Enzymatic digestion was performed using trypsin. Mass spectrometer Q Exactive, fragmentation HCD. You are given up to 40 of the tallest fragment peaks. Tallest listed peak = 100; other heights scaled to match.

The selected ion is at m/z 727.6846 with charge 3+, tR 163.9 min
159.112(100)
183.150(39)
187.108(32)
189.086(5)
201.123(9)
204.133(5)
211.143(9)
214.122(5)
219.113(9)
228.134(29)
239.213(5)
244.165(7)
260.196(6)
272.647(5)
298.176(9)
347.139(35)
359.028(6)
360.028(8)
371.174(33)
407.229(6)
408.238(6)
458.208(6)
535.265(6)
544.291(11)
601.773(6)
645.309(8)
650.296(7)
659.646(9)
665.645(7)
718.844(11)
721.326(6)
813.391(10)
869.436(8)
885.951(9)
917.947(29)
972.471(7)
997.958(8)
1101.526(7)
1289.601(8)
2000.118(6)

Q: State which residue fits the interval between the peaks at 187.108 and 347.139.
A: The match is cysteine (C) with carbamidomethylation: gap 160.031, residue mass 160.031.

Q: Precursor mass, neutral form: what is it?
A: Evaluating 3 × (m/z − 1.00728) gives 2180.032 Da.

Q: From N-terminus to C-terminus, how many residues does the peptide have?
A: Its length is 19 residues.

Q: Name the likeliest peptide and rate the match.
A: SVC[Carbamidomethyl]PISTFSTDQSVQHM[Oxidation]IK - firm

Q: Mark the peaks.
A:
159.112,a2
183.150,int. PI-28
347.139,b3
371.174,int. C[Carbamidomethyl]PI
187.108,b2
917.947,y16^2
228.134,int. VQ
544.291,y4
718.844,y12^2
211.143,int. PI
298.176,int. PIS
201.123,int. IS
885.951,y16-64^2
997.958,y17^2
869.436,y15^2
645.309,y11^2
1289.601,y11
665.645,y17^3
1101.526,y9
260.196,y2
458.208,int. C[Carbamidomethyl]PIS
407.229,y3
189.086,int. ST
272.647,y4^2